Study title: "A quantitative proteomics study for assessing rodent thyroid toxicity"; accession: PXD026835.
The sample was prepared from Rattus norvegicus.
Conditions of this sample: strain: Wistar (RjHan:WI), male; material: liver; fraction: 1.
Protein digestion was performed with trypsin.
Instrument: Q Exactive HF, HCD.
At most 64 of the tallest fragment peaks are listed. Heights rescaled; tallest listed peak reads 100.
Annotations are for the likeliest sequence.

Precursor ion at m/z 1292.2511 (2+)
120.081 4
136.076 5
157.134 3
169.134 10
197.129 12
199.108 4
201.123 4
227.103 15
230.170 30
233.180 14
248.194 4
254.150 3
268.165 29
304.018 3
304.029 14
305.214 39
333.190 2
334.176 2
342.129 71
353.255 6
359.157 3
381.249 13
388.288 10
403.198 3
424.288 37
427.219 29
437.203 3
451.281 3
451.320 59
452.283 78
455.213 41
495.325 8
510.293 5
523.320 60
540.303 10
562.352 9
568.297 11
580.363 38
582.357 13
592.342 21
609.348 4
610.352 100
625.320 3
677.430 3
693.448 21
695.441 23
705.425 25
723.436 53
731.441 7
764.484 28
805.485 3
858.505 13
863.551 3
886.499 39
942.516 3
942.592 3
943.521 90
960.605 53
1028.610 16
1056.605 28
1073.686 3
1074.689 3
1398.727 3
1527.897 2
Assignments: 610.352 -> b3 | 943.521 -> b6 | 452.283 -> b1 | 342.129 -> internal PED | 523.320 -> b2 | 451.320 -> y1 | 960.605 -> y6 | 723.436 -> b4 | 455.213 -> internal IPED | 305.214 -> tag ion | 886.499 -> b5 | 580.363 -> y2 | 424.288 -> a1 | 268.165 -> internal GIP | 1056.605 -> b7 | 764.484 -> y4 | 705.425 -> b4-18 | 695.441 -> a4 | 592.342 -> b3-18 | 693.448 -> y3 | 1028.610 -> a7 | 227.103 -> internal PE | 582.357 -> a3 | 858.505 -> a5 | 381.249 -> internal IPVA | 197.129 -> internal PV | 568.297 -> internal PEDII | 169.134 -> internal PV-28 | 562.352 -> y2-18 | 495.325 -> a2 | 510.293 -> internal PVAIE | 136.076 -> Imm-Y | 120.081 -> Imm-F | 199.108 -> internal PE-28 | 201.123 -> internal SI | 863.551 -> y5 | 942.592 -> y6-18 | 1074.689 -> y7 iso1 | 1073.686 -> y7 | 334.176 -> internal IYG | 1527.897 -> y11
Candidate peptides:
1. (tmtpro)-FASIYGIPEDIIPVAIEK(tmtpro), probability 50%
2. (tmtpro)-FASLYGIPEDIIPVAIEK(tmtpro), probability 50%
Mass alone cannot separate the I and L versions.